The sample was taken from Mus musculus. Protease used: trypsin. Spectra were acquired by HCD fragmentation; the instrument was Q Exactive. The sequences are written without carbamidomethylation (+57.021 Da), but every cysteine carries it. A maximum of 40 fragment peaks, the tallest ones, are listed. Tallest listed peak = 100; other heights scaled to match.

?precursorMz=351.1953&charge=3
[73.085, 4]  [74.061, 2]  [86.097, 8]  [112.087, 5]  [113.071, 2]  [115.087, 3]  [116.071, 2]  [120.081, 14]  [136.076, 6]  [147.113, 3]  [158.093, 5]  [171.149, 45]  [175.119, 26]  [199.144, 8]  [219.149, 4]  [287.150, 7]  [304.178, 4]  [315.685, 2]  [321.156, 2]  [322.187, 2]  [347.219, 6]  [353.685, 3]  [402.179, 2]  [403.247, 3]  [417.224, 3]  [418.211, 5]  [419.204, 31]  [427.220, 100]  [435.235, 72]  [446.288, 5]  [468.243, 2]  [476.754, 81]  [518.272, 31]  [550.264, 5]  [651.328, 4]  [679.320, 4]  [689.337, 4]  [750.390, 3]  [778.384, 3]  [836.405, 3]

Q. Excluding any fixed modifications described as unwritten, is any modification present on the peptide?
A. No, there is none to report.

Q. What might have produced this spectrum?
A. VVFRDPYR - 99%

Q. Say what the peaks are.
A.
112.087  Imm-R-NH3
120.081  Imm-F
136.076  Imm-Y
158.093  y1-NH3
171.149  a2
175.119  y1
199.144  b2
304.178  int(FR)
321.156  y2-NH3
353.685  y5^2
403.247  int(VFR)
417.224  y3-H2O
418.211  y3-NH3
419.204  int(FRD)
427.220  y6^2
435.235  y3
468.243  y7-NH3^2
476.754  y7^2
518.272  int(VFRD)
550.264  y4
689.337  y5-NH3
836.405  y6-NH3

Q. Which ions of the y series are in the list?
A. y1, y3, y4, y5, y6 and y7.